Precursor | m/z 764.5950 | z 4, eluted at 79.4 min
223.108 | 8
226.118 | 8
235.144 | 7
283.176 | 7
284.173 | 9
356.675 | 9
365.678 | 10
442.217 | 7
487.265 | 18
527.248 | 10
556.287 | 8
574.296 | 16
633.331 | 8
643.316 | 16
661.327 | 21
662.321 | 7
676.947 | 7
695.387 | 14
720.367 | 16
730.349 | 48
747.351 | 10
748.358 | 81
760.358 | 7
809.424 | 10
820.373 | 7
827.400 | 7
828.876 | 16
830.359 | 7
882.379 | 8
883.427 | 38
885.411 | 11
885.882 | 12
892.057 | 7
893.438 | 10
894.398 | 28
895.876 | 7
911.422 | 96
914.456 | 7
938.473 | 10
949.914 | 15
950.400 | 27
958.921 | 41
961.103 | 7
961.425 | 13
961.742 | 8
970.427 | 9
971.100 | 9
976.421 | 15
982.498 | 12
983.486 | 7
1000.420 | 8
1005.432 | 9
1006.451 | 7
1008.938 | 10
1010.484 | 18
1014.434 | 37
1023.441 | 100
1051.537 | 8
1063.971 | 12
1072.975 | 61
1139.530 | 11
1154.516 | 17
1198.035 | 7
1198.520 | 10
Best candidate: SRSGVSSSYVEEMYFAWLENPQSVHK with a calcium ion in place of two protons (+37.947 Da); the site is not settled
How sure: probable, 90%
From protein: 2-oxoglutarate dehydrogenase-like, mitochondrial (Ogdhl, E9Q7L0)
Organism: Mus musculus
Measured neutral mass: 3054.351 Da
Assigned peaks: 226.118 internal PQ | 284.173 y2 | 365.678 b8-H2O^2+ | 487.265 b5 | 556.287 b6-H2O | 574.296 b6 | 633.331 a7 | 643.316 b7-H2O | 661.327 b7 | 695.387 y6 | 720.367 a8 | 730.349 b8-H2O | 747.351 y12^2+ | 748.358 b8 | 809.424 y7 | 820.373 y13-NH3^2+ | 828.876 y13^2+ | 882.379 b16-NH3^2+ | 883.427 a9 | 885.882 y14-NH3^2+ | 894.398 y14^2+ | 911.422 b9 | 949.914 y15-H2O^2+ | 950.400 y15-NH3^2+ | 958.921 y15^2+ | 970.427 b25^3+ | 976.421 y8 | 982.498 a10 | 1010.484 b10 | 1014.434 y16-H2O^2+ | 1023.441 y16^2+ | 1063.971 y17-H2O^2+ | 1072.975 y17^2+ | 1139.530 b11 | 1154.516 y18^2+ | 1198.035 y19^2+

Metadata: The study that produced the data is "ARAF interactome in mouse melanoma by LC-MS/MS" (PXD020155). Derived from Mus musculus. Peptides were generated by digestion with trypsin. The mass spectrometer used was Q Exactive HF-X, with HCD as the fragmentation method.